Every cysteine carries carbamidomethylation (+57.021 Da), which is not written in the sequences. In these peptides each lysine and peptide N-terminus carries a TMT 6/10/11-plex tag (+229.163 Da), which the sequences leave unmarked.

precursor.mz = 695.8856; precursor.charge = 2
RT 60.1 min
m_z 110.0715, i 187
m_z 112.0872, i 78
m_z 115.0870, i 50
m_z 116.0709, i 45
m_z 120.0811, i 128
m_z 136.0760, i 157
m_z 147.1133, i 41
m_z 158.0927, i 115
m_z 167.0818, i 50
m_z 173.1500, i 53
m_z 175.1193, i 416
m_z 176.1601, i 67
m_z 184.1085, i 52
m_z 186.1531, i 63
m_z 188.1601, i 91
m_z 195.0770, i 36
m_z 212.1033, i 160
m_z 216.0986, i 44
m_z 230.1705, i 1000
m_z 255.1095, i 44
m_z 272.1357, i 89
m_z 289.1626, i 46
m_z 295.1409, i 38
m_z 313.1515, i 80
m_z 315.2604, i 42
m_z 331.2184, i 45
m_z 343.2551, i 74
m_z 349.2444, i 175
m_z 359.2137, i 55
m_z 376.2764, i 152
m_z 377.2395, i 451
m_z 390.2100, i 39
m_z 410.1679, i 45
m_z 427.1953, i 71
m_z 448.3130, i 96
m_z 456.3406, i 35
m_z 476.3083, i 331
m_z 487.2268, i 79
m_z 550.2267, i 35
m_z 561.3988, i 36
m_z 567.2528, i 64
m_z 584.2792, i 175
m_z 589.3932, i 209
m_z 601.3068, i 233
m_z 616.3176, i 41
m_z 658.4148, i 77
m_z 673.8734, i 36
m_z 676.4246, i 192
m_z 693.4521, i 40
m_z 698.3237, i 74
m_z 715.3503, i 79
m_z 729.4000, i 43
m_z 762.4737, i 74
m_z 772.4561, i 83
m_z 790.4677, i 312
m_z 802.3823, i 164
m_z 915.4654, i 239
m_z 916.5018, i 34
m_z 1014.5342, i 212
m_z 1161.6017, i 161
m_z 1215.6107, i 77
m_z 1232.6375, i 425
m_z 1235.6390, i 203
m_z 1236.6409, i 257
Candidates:
- FVLSNPNTNR (99%)
Modified residues: only the fixed ones
Formula: C58[13C]4H100N17[15N]O18
Calculated monoisotopic mass: 1389.7568 Da
Error: -0.1 ppm
Matched intensity: 67%
Source protein: LD35843p (Dmel\CG8187, Q7K1W5)
Neutral mass: 1389.757 Da
Identified fragments: {"imm(R-NH3)": 112.0872, "imm(F)": 120.0811, "y1-NH3": 158.0927, "y1": 175.1193, "NP-CO internal": 184.1085, "NP internal": 212.1033, "NT internal": 216.0986, "tag ion": 230.1705, "y2-NH3": 272.1357, "y2": 289.1626, "PNT-H2O internal": 295.1409, "PNT internal": 313.1515, "a1": 349.2444, "b1": 377.2395, "y3": 390.2100, "NPNT internal": 427.1953, "a2": 448.3130, "b2": 476.3083, "y4-NH3": 487.2268, "a3": 561.3988, "y5-NH3": 584.2792, "b3": 589.3932, "y5": 601.3068, "b4-H2O": 658.4148, "b4": 676.4246, "y6-NH3": 698.3237, "y6": 715.3503, "a5": 762.4737, "b5-H2O": 772.4561, "b5": 790.4677, "y7": 802.3823, "y8": 915.4654, "y9": 1014.5342}

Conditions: The sample analysed here came from Drosophila melanogaster. Peptides were produced with trypsin as the protease. Fragment ions were generated by HCD.